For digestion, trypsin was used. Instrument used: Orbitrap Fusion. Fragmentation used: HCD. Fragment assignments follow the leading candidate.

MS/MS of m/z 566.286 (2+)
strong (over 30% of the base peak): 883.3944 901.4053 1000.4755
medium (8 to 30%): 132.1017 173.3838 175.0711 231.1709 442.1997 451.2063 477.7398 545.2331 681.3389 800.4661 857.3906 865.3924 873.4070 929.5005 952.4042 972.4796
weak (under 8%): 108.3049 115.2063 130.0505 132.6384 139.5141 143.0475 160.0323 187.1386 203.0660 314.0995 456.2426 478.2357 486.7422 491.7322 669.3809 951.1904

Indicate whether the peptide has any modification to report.
None to report.

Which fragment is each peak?
y1 (132.1017), y2 (231.1709), y8 (800.4661), y9 (929.5005), b2 (203.0660), b5 (545.2331), b9 (901.4053), b9++ (451.2063), b10 (1000.4755), b3-H2O (314.0995), b9-H2O (883.3944), b9-H2O++ (442.1997), b10-H2O++ (491.7322), a2 (175.0711), a9 (873.4070), a10 (972.4796)

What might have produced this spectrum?
#1 DSEGRPTGTVL (high)